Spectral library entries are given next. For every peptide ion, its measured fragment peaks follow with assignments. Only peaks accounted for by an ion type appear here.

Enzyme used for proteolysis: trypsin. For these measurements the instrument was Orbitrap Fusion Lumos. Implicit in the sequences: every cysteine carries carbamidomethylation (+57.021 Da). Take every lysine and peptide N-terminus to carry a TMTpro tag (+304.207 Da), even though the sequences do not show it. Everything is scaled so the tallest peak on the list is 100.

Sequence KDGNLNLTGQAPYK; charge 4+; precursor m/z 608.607
• 1504.848:6 "b9-NH3+"
• 1503.881:12 "b9-H2O+"
• 825.474:12 "b10++"
• 782.473:7 "y4+"
• 761.448:14 "b9++"
• 732.934:11 "b8++"
• 711.435:83 "y3+"
• 682.413:37 "b7++"
• 625.871:100 "b6++"
• 614.382:37 "y2+"
• 568.849:30 "b5++"
• 512.307:40 "b4++"
• 451.320:59 "y1+"
• 426.775:13 "b2++"
• 391.740:3 "y4++"
• 369.262:8 "b1++"
• 356.221:30 "y3++"
• 305.214:10 "tag ion"
• 287.134:6 "TGQ internal"
Est. probability: 99%

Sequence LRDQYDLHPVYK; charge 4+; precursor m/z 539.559
• 1208.658:16 "b7+"
• 1180.669:2 "a7+"
• 1095.574:26 "b6+"
• 1078.551:2 "b6-NH3+"
• 810.504:16 "y4+"
• 800.461:2 "b4-NH3+"
• 721.889:1 "b9++"
• 713.452:15 "y3+"
• 673.362:27 "b8++"
• 614.383:70 "y2+"
• 604.833:46 "b7++"
• 548.291:100 "b6++"
• 451.320:23 "y1+"
• 449.244:4 "b8+++"
• 418.300:2 "b1+"
• 405.756:7 "y4++"
• 360.191:2 "PVY internal"
• 345.218:3 "b3++"
• 305.215:4 "tag ion"
• 251.150:4 "LH internal"
• 235.119:2 "HP internal"
• 223.155:2 "LH-CO internal"
• 197.128:10 "PV internal"
• 169.133:27 "PV-CO internal"
• 110.071:43 "immonium H"
Est. probability: 99%

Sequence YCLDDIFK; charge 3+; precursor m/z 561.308
• 971.446:84 "b5+"
• 856.420:14 "b4+"
• 741.392:16 "b3+"
• 713.407:10 "a3+"
• 628.305:55 "b2+"
• 598.387:100 "y2+"
• 468.279:48 "b1+"
• 451.318:91 "y1+"
• 440.285:8 "a1+"
• 305.215:14 "tag ion"
• 136.076:16 "immonium Y"
• 120.081:25 "immonium F"
Est. probability: 99%

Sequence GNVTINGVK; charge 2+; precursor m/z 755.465
• 1034.652:8 "y7+"
• 960.541:27 "b7+"
• 935.585:28 "y6+"
• 903.517:26 "b6+"
• 834.539:22 "y5+"
• 789.478:29 "b5+"
• 746.952:31 "precursor-NH3++"
• 721.452:51 "y4+"
• 676.394:38 "b4+"
• 658.385:10 "b4-H2O+"
• 648.400:6 "a4+"
• 607.409:35 "y3+"
• 575.347:33 "b3+"
• 550.387:10 "y2+"
• 547.354:21 "a3+"
• 476.278:26 "b2+"
• 451.320:100 "y1+"
• 448.283:7 "a2+"
• 362.236:27 "b1+"
• 305.215:30 "tag ion"
Est. probability: 99%